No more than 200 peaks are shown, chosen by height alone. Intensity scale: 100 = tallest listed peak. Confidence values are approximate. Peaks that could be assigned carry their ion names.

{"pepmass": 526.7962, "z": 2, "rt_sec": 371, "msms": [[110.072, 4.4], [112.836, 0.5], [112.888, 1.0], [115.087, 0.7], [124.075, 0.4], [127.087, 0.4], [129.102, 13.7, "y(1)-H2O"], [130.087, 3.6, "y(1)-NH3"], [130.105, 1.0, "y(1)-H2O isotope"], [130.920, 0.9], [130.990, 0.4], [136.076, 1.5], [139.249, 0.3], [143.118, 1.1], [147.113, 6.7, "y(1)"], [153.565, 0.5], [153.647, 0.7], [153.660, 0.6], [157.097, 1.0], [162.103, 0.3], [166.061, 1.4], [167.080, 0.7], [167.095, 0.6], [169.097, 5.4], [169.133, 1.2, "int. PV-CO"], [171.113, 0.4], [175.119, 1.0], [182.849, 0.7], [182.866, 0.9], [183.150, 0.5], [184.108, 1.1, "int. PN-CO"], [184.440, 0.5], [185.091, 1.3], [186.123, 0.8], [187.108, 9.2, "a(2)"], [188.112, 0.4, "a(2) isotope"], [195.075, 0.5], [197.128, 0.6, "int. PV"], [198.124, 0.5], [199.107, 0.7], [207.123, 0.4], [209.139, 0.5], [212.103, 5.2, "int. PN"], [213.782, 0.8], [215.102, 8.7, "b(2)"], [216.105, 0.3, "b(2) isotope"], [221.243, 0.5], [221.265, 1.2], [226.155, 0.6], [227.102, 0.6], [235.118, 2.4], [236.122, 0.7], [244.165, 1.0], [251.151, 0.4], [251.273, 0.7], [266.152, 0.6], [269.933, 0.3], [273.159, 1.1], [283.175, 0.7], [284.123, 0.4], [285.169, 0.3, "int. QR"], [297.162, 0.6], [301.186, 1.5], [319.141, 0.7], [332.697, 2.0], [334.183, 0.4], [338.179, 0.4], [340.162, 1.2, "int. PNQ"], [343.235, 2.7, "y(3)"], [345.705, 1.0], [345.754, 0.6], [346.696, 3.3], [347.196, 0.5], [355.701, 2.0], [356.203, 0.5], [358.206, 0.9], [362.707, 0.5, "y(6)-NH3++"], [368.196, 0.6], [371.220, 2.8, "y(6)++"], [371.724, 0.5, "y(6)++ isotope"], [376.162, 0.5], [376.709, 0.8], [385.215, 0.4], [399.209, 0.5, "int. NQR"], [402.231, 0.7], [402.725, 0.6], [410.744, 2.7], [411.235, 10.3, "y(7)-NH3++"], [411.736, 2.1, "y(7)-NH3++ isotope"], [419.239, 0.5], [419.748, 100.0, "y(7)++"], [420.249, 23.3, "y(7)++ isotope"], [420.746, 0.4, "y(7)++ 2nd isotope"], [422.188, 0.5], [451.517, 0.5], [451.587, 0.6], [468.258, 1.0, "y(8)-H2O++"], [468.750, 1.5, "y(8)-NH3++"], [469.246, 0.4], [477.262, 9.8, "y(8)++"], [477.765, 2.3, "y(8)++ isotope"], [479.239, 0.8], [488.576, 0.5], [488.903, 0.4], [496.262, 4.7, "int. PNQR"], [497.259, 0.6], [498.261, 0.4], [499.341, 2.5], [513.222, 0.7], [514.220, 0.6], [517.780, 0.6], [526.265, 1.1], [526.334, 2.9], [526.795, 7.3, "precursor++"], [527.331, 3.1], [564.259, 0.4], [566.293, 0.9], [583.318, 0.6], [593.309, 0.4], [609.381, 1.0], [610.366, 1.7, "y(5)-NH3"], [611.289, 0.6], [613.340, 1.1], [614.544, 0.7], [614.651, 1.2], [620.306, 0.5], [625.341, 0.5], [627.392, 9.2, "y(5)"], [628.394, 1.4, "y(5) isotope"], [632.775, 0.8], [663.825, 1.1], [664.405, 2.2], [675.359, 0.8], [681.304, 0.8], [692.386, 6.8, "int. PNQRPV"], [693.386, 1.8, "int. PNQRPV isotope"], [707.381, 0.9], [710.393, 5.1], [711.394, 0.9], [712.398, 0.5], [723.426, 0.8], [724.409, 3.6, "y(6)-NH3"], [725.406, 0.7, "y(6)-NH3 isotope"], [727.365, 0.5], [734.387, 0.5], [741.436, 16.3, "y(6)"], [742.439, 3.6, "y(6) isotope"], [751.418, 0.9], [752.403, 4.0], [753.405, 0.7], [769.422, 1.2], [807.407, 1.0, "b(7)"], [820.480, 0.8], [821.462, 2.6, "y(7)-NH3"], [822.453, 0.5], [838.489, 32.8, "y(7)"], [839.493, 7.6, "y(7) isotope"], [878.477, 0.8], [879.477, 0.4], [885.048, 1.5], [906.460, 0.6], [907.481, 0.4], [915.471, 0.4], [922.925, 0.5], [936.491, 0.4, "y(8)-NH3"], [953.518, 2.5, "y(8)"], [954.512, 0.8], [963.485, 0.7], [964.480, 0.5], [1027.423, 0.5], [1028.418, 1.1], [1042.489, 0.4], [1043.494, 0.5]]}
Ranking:
1. VDPNQRPVK	99%
Mods: none
Molecular formula: C45H77N15O14
Theoretical neutral mass: 1051.5774 Da
Precursor error: +0.4 ppm
Matched intensity: 72%
Bonds covered: 7 of 8
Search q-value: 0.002
Protein match: RNA annealing protein YRA1 (YRA1, Q12159)
Protein positions: 157-165
Organism: Saccharomyces cerevisiae
Measured neutral mass: 1051.578 Da
Order not fixed by the main ion series: Q5-R6

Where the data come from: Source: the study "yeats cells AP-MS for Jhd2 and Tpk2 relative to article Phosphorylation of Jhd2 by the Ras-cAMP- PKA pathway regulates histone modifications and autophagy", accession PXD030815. Origin (species): Saccharomyces cerevisiae. The sample: material: affinity-purified protein complexes from cell lysate; medium: YPD rich medium; time: grown to OD600 1.0; extract: anti-FLAG or IgG bead affinity purification, on-bead trypsin digest. Proteolysis was carried out with trypsin. Note that the data were acquired on Q Exactive HF with HCD fragmentation.